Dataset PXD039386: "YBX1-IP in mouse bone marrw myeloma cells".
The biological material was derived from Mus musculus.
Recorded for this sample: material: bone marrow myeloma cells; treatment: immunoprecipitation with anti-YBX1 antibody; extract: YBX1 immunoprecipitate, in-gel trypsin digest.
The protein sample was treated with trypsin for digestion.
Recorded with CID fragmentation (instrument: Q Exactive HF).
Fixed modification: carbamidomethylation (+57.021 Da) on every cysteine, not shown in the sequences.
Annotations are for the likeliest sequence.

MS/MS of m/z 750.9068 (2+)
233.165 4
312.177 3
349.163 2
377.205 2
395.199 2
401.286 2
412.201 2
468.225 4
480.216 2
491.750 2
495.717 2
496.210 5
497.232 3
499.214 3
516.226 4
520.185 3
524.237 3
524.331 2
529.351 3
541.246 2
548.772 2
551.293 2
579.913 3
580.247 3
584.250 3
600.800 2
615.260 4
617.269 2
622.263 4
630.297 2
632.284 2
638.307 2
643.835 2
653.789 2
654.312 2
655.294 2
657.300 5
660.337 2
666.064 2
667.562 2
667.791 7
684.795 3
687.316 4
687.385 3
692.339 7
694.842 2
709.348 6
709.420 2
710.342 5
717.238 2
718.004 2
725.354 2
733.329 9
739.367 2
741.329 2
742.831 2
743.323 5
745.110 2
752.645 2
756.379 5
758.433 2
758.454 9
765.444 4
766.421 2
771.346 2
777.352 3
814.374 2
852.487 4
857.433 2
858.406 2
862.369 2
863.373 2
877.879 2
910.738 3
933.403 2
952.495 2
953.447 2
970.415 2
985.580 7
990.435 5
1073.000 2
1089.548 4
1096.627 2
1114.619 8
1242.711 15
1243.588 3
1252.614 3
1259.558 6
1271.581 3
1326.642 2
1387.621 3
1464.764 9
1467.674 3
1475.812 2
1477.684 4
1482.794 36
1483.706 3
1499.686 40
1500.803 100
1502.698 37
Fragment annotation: [(401.286, "y3"), (516.226, "b4"), (529.351, "y4"), (725.354, "b6-H2O"), (758.454, "y6"), (985.580, "y8"), (1096.627, "y9-H2O"), (1114.619, "y9"), (1242.711, "y10"), (1500.803, "precursor")]
Rank 1: EEKENLTQQLLR [about even, 60%]